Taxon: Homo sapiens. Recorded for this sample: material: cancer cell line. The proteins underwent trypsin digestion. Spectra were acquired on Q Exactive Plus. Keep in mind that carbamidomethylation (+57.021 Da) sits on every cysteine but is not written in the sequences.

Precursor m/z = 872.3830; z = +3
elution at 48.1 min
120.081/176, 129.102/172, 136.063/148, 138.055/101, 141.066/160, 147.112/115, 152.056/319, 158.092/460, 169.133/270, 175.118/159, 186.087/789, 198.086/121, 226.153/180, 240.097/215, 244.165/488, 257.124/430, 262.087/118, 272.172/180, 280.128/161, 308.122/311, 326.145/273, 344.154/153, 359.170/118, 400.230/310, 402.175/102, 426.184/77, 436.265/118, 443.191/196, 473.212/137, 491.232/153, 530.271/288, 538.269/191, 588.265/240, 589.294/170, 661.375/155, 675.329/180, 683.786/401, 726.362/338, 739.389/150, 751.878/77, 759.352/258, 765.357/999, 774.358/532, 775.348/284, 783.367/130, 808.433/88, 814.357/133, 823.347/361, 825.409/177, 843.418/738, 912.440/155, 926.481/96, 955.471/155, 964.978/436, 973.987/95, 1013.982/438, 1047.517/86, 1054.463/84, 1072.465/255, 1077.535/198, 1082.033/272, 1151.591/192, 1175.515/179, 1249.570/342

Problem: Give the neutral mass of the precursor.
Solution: Take the m/z, subtract 1.00728, multiply what remains by 3, and you get 2614.127 Da.

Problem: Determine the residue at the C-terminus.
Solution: Lysine, K.

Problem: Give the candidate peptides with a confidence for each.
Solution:
#1 NAASFPLRS(+79.97)PQPVCS(+79.97)PAGSEGTPK (probable, 95%)

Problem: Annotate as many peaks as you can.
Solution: 120.081 -> imm F | 129.102 -> y1-H2O | 147.112 -> y1 | 158.092 -> a2 | 186.087 -> b2 | 226.153 -> y2-H2O | 240.097 -> b3-NH3 | 244.165 -> y2 | 257.124 -> b3 | 326.145 -> b4-H2O | 344.154 -> b4 | 473.212 -> b5-H2O | 675.329 -> y7 | 683.786 -> y13²⁺ | 759.352 -> int PLRS(+79.97)PQ | 825.409 -> y9-H2O | 843.418 -> y9 | 912.440 -> y10-H3PO4 | 926.481 -> b9-H3PO4 | 1072.465 -> y11-H3PO4 | 1151.591 -> b11-H3PO4 | 1249.570 -> b11

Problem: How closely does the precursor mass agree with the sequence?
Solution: The m/z calculates to 872.3835, so the error is -0.6 ppm.